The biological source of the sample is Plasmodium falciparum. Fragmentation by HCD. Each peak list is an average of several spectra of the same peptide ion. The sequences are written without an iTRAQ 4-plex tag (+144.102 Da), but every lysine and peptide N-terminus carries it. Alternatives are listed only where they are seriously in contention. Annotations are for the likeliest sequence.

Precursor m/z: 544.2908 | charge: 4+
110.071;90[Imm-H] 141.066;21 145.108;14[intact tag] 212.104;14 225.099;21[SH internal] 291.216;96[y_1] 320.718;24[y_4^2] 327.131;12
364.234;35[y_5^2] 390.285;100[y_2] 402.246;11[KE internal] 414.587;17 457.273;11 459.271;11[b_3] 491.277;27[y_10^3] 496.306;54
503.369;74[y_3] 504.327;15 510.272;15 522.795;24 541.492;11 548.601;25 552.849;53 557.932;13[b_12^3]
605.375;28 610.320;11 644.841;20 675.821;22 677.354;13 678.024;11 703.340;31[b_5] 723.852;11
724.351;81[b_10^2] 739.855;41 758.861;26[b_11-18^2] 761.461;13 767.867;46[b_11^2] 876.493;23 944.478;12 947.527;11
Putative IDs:
1. NSIEDNKENDSHLVK (99%)
Mods: only the fixed ones
Calculated monoisotopic mass: 2173.1340 Da
Explained intensity: 59%
Cleavages seen: 7 of 14
Order not fixed by the main ion series: N1-I3, E4-D5, N6-D10